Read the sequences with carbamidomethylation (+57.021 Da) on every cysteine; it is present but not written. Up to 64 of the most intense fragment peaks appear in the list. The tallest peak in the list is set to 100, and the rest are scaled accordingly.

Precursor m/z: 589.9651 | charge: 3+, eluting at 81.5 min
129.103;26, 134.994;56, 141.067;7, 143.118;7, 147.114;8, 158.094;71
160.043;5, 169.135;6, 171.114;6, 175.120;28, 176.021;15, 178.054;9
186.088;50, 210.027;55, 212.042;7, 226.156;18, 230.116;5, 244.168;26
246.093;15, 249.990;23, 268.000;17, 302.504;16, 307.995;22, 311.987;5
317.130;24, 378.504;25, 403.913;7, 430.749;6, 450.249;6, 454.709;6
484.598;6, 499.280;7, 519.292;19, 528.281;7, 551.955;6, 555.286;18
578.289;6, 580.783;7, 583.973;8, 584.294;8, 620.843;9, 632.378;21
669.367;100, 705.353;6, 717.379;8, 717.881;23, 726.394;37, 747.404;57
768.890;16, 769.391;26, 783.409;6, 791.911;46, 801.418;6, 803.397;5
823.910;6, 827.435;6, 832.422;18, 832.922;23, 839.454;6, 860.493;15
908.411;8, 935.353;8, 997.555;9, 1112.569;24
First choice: NAMNPKDHIDLSKER (99%)
Calculated mass: 1766.8734 Da
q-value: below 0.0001
Observed mass: 1766.873 Da
Order taken from the database: S12-E14
Marked peaks:
129.103;26 none, 134.994;56 none, 141.067;7 none, 143.118;7 none, 147.114;8 none, 158.094;71 a2
160.043;5 none, 169.135;6 none, 171.114;6 none, 175.120;28 y1, 176.021;15 none, 178.054;9 none
186.088;50 b2, 210.027;55 none, 212.042;7 none, 226.156;18 internal PK, 230.116;5 none, 244.168;26 none
246.093;15 internal MN, 249.990;23 none, 268.000;17 none, 302.504;16 none, 307.995;22 none, 311.987;5 none
317.130;24 b3, 378.504;25 none, 403.913;7 none, 430.749;6 y7++, 450.249;6 none, 454.709;6 b8++
484.598;6 y12+++, 499.280;7 y8++, 519.292;19 y4, 528.281;7 none, 551.955;6 y14+++, 555.286;18 none
578.289;6 none, 580.783;7 none, 583.973;8 prec-H2O+++, 584.294;8 prec-NH3+++, 620.843;9 y10++, 632.378;21 y5
669.367;100 y11++, 705.353;6 none, 717.379;8 y12-H2O++, 717.881;23 y12-NH3++, 726.394;37 y12++, 747.404;57 y6
768.890;16 none, 769.391;26 none, 783.409;6 none, 791.911;46 y13++, 801.418;6 none, 803.397;5 none
823.910;6 none, 827.435;6 y14++, 832.422;18 none, 832.922;23 none, 839.454;6 none, 860.493;15 y7
908.411;8 b8, 935.353;8 none, 997.555;9 y8, 1112.569;24 y9

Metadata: Digested with trypsin. These spectra were measured on Q Exactive.